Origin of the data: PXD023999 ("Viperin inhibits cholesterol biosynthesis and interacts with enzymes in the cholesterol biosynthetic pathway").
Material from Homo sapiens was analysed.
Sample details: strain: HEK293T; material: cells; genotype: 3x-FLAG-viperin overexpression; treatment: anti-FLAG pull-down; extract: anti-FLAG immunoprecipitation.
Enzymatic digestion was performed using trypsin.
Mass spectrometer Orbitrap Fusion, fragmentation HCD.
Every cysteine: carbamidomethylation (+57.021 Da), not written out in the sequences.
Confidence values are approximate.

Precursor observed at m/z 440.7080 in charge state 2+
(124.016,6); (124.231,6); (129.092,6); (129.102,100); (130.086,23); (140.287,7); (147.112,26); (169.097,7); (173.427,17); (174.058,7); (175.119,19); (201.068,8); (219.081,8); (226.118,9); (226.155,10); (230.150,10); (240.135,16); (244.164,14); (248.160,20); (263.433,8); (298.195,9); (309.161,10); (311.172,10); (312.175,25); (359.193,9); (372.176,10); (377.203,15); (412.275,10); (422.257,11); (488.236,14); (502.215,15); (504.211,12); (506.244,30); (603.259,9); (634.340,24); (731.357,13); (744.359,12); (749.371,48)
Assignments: 147.112 -> y1, 248.160 -> y2, 377.203 -> y3, 506.244 -> y4, 634.340 -> y5, 749.371 -> y6, 504.211 -> b4, 129.102 -> y1-H2O, 130.086 -> y1-NH3, 230.150 -> y2-H2O, 359.193 -> y3-H2O, 488.236 -> y4-H2O, 309.161 -> y5-NH3++, 731.357 -> y6-H2O, 219.081 -> a2, 502.215 -> internal DKEE
Sequences that fit:
1. MDKEETK (0.99)
PTMs: none
Monoisotopic mass: 879.4008 Da
Mass error: +0.8 ppm
Precursor neutral mass: 879.401 Da